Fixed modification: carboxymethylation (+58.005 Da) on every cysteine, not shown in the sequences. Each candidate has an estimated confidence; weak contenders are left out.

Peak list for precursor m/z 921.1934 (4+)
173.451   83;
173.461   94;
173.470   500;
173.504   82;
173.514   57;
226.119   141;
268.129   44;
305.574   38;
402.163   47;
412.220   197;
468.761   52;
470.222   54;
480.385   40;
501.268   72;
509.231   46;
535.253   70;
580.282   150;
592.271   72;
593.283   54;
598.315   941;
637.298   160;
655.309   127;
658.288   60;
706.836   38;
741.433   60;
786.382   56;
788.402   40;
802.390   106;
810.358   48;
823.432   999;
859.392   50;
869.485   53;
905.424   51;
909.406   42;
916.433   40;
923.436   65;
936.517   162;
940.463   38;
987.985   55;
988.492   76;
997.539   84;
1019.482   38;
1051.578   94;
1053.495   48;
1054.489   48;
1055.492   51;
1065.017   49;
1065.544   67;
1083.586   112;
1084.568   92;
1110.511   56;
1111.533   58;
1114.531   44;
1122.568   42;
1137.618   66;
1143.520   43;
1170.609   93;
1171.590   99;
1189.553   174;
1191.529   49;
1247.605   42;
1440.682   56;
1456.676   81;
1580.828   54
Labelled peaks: 501.268 y4; 598.315 y5 +P; 823.432 y7 +PQ; 412.220 y7²⁺; 936.517 y8 +L; 468.761 y8²⁺; 1083.586 y9 +F; 1170.609 y10 +S; 987.985 y18²⁺; 1065.017 y20²⁺ +PG; 402.163 b5; 655.309 b8 +PVG; 1019.482 b12; 1189.553 b14 +P(ox)G; 1456.676 b17 +PP(ox)G; 637.298 b8-H2O; 226.119 PQ internal; 268.129 GPP(ox) internal; 535.253 PP(ox)GPP(ox)G internal; 988.492 y18²⁺ 13C
Assignment: TGDAGPVGPP(ox)GPP(ox)GPP(ox)GPPGPPSGGFDFSFLPQPPQEK
Chance of being right: 30%
Alternative assignments: TGDAGPVGPP(ox)GPP(ox)GPPGPP(ox)GPPSGGFDFSFLPQPPQEK (confidence 5%)

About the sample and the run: Sample species: Sus scrofa. Conditions of this sample: material: vocal fold; treatment: decellularized. Enzyme: trypsin. Measured on Orbitrap Fusion.